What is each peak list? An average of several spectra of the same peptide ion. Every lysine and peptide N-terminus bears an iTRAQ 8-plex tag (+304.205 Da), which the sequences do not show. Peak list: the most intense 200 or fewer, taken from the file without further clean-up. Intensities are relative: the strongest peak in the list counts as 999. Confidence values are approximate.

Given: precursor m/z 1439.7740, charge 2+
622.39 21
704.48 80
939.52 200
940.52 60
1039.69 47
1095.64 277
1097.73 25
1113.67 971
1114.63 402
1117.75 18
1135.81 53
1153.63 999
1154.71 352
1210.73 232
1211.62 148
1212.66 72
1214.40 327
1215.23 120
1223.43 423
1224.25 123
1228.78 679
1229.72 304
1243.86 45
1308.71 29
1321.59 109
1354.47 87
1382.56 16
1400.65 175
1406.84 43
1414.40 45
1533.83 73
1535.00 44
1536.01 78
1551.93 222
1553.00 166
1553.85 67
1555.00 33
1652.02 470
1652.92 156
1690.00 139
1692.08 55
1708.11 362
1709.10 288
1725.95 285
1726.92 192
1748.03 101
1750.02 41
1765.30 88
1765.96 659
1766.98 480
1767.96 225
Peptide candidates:
#1 ESTLGFVDLLRDDYVEKDR: 90%
Formula: C113[13C]14H204N32[15N]2O41
Calculated monoisotopic mass: 2877.5334 Da
Bonds covered: 7 of 18
Species: Arabidopsis thaliana
Order not shown by the fragments: S2-T3, L4-F6, V7-D8, L9-R11, Y14-R19
Marked peaks: b3 622.39, y3-H2O 704.48, b6 939.52, b6 iso1 940.52, y6-H2O 1095.64, y6 1113.67, y6 iso1 1114.63, b8-H2O 1135.81, b8 1153.63, b8 iso1 1154.71, y7-H2O 1210.73, y18-H2O(2+) 1214.40, y18(2+) 1223.43, y7 1228.78, y7 iso1 1229.72, b11 1536.01, y11 1725.95, y11 iso1 1726.92, b13-H2O 1748.03, b13 1765.96, b13 iso1 1766.98

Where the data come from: The sample is from Arabidopsis thaliana. Fragmentation method: CID. Fragment masses are of low resolution, good to about 0.5 m/z.